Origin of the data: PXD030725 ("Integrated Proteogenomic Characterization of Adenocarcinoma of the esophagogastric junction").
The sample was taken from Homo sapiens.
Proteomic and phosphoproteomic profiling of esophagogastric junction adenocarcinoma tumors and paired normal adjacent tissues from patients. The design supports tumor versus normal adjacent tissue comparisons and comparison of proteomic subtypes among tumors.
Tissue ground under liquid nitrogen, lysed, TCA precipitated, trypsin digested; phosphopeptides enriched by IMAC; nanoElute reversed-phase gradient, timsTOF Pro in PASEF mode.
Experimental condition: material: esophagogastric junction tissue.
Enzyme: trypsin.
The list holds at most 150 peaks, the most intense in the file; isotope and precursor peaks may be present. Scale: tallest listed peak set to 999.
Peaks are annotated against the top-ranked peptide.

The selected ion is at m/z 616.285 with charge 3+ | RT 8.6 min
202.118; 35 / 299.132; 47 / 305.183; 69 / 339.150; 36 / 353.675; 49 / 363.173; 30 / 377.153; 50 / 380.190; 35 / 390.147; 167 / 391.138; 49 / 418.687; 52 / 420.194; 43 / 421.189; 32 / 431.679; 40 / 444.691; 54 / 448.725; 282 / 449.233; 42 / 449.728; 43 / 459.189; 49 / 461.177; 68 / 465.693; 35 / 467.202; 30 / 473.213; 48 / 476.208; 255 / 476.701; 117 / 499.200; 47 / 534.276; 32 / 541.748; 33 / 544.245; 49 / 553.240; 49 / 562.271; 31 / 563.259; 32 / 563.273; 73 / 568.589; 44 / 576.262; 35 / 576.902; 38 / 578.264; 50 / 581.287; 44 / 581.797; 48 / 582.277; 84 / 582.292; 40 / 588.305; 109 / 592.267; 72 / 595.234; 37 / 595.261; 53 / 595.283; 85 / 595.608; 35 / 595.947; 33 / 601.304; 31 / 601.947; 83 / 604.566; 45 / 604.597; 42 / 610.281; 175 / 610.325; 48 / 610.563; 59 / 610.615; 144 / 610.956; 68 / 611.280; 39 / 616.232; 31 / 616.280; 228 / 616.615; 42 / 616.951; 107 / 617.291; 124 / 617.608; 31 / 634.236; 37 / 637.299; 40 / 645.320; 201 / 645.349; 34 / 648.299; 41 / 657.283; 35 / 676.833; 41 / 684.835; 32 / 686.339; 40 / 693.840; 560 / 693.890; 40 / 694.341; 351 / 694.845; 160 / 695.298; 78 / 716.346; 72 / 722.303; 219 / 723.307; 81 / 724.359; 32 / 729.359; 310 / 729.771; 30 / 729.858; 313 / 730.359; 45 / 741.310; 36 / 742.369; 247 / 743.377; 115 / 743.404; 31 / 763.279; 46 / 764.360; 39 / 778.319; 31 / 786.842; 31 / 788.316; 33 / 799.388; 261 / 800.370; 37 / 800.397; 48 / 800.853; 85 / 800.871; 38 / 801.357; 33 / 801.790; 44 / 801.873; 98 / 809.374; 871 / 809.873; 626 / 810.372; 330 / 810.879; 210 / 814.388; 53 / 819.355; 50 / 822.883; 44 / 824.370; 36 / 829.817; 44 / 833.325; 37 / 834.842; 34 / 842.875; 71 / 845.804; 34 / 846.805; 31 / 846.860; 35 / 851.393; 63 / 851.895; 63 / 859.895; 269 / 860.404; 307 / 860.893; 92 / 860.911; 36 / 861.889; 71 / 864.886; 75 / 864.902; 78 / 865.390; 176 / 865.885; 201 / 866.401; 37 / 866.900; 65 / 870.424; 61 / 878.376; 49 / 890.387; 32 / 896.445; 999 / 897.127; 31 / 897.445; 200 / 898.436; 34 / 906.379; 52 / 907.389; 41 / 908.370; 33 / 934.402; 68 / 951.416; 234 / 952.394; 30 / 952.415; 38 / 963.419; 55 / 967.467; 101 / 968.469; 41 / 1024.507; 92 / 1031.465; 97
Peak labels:
305.183,y3
588.305,y6
645.320,y7
742.369,y8
799.388,y9
896.445,y10
448.725,y10++
967.467,y11
1024.507,y12
581.287,y13++
693.840,y15++
729.359,y16++
809.374,y17++
859.895,y18++
390.147,b3
461.177,b4
951.416,b9
476.208,b9++
553.240,b11++
724.359,y8-H2O
363.173,y8-NH3++
684.835,y15-H2O++
800.370,y17-H2O++
800.853,y17-NH3++
851.393,y18-NH3++
431.679,b8-H2O++
934.402,b9-NH3
467.202,b9-H2O++
544.245,b11-H2O++
202.118,a2
610.281,precursor-H2O+++
610.615,precursor-H2O+++ iso1
694.341,y15++ iso1
694.845,y15++ iso2
729.858,y16++ iso1
730.359,y16++ iso2
743.377,y8 iso1
800.397,y9 iso1
800.871,y17-H2O++ iso1
801.357,y17-NH3++ iso1
809.873,y17++ iso1
810.372,y17++ iso2
810.879,y17++ iso3
851.895,y18-NH3++ iso1
860.404,y18++ iso1
860.911,y18++ iso2
897.445,y10 iso1
952.415,b9 iso1
968.469,y11 iso1
Candidate: (cam)-ATC(cam)APQHGAPGPGPADASK - 0.80
Neutral mass: 1845.833 Da